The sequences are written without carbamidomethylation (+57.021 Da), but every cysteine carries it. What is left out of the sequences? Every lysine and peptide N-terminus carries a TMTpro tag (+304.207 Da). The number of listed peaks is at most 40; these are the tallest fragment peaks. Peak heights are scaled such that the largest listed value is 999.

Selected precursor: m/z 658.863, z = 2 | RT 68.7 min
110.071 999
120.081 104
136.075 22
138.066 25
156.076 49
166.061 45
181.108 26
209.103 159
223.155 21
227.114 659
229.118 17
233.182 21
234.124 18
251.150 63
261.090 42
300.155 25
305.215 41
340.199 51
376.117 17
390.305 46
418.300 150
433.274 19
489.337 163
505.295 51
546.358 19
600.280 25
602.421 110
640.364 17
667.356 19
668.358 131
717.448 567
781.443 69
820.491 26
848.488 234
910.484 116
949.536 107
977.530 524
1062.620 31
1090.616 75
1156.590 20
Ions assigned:
110.071 H immonium
209.103 y2-H2O
223.155 int. IH-CO
227.114 y2
229.118 int. LD
251.150 int. IH
261.090 int. ME
300.155 int. ALD
305.215 whole tag
340.199 y3
376.117 int. DME
390.305 a1
418.300 b1
489.337 b2
600.280 y5
602.421 b3
717.448 b4
820.491 a5
848.488 b5
949.536 a6
977.530 b6
1062.620 a7
1090.616 b7
Top candidate: LALDMEIHA
Reliability: 99%
Modifications: only the fixed ones
Share of listed intensity explained: 84%
Source protein: Prelamin-A/C (LMNA, P02545)
Residues: 367-375

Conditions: organism=Homo sapiens. The sample: material: cells. Protease for the digest: trypsin. Fragmentation: HCD.